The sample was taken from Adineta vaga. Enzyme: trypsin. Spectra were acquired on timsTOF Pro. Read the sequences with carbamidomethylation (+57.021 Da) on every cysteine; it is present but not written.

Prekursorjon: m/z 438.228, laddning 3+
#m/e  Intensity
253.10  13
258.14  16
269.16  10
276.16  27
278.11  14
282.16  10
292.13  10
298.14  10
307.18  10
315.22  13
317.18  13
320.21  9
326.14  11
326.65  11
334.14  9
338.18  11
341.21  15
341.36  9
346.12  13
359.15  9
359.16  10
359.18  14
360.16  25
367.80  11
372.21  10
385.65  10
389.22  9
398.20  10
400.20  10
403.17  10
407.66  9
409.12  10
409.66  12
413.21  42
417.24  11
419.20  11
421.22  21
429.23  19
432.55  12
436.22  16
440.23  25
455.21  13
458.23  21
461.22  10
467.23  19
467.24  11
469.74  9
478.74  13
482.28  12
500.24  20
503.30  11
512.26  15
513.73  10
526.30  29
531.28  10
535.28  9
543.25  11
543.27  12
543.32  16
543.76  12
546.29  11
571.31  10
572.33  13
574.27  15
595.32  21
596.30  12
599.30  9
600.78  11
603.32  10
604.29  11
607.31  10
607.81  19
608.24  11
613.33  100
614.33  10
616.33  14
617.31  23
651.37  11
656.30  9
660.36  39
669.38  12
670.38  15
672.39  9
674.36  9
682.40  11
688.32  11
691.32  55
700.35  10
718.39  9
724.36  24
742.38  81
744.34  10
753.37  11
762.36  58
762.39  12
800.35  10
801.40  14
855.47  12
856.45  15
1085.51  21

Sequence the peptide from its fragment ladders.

For precursor m/z 438.228 and charge 3+: neutral mass 1311.662 Da.

Reading from the C-terminal end, the y series starts at water plus a proton (19.018):
y2 276.16: +257.14 = a gap, perhaps E + K, or R + T
y3 413.21: +137.05 = H
y4 526.30: +113.09 = L/I
y5 613.33: +87.03 = S
y6 742.38: +129.05 = E
y7 855.47: +113.09 = L/I
y9 1085.51: +230.04 = a gap consistent with D + D
Delta mass, final y ion to intact peptide (MH+): 227.16 = a gap, perhaps K + V

The b ladder begins at 1.007 (a proton) and is read from the N-terminus:
b(n) 458.23: +457.22 = an open gap
b(n) 571.31: +113.08 = L/I
b(n) 700.35: +129.04 = E

These singly charged ions give only part of the sequence: {227.16}{230.04}LESLH{257.14}. Each L may be isoleucine.

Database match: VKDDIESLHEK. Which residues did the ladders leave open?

227.16 Da is VK, whose residues add up to 227.163.
230.04 Da is DD, whose residues add up to 230.054.
257.14 Da is EK, whose residues add up to 257.138.
The peptide's calculated mass is 1311.667 Da.

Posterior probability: 99%
Interpreted peaks: y5 (613.33), y6 (742.38), y3 (413.21), y4 (526.30), y2 (276.16), y6-H2O (724.36), b4 (458.23), y9 (1085.51), y5-H2O (595.32), int ESLH (467.23), y2-H2O (258.14), a5 (543.32), y7 (855.47), y9²⁺ iso1 (543.76), p-NH3³⁺ (432.55), y5-NH3 (596.30), y9²⁺ (543.25), int SLH (338.18), b6 (700.35), b5 (571.31), y10²⁺ (607.31)